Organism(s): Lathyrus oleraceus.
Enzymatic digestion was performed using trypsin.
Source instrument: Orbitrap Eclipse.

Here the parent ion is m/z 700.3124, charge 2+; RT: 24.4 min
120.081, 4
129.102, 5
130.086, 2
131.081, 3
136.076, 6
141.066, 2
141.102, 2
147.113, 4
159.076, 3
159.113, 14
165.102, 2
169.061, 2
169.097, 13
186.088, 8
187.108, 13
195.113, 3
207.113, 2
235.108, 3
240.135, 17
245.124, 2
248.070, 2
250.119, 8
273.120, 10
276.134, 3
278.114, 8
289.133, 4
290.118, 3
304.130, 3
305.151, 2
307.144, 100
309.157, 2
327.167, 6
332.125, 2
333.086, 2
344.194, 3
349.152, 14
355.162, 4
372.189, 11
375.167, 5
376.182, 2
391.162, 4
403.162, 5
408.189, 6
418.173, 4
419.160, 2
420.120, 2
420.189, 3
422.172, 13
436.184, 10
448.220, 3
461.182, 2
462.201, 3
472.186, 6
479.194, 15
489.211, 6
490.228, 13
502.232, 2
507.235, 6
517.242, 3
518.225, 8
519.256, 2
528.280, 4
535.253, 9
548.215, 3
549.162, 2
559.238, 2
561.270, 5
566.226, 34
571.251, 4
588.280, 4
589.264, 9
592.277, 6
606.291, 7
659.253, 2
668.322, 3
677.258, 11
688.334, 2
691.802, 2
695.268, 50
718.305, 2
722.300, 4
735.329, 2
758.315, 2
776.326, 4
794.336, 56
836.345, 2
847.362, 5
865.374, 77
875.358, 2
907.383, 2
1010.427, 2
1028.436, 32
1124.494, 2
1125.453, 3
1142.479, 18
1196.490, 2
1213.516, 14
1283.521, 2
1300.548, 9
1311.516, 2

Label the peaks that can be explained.
y2 307.144 | y8 865.374 | y7 794.336 | y6 695.268 | y5 566.226 | y9 1028.436 | y10 1142.479 | b3-H2O 240.135 | y4 479.194 | a2 159.113 | y11 1213.516 | int ANY 349.152 | b2-H2O 169.097 | y3 422.172 | b2 187.108 | y6-H2O 677.258 | b4 372.189 | int SAN 273.120 | int SANY 436.184 | b6-NH3 589.264 | b5 535.253 | y12 1300.548 | int NY 278.114 | int NY-CO 250.119 | int AN 186.088 | b5-NH3 518.225 | b6 606.291 | imm(Y) 136.076 | y8-H2O 847.362 | y1-H2O 129.102 | y1 147.113 | b4-NH3 355.162 | y7-H2O 776.326 | y2-H2O 289.133 | b6-H2O 588.280 | int ANYA 420.189 | y5-H2O 548.215 | int NYAV 448.220 | y10-NH3 1125.453 | y2-NH3 290.118 | int YA 235.108 | b5-H2O 517.242 | int SA-CO 131.081 | a4 344.194 | int SA 159.076 | precursor-NH3++ 691.802 | int SA-H2O 141.066 | y11-NH3 1196.490 | y9-H2O 1010.427 | y1-NH3 130.086 | b7-NH3 688.334 | y12-NH3 1283.521 | y4-H2O 461.182 | int SGN(+0.98)C(+57.02) 420.120 | int YA-CO 207.113 | int GN(+0.98)C(+57.02) 333.086

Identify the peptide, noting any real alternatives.
- VSANYAVESGN(+0.98)C(+57.02)K	confident, 99%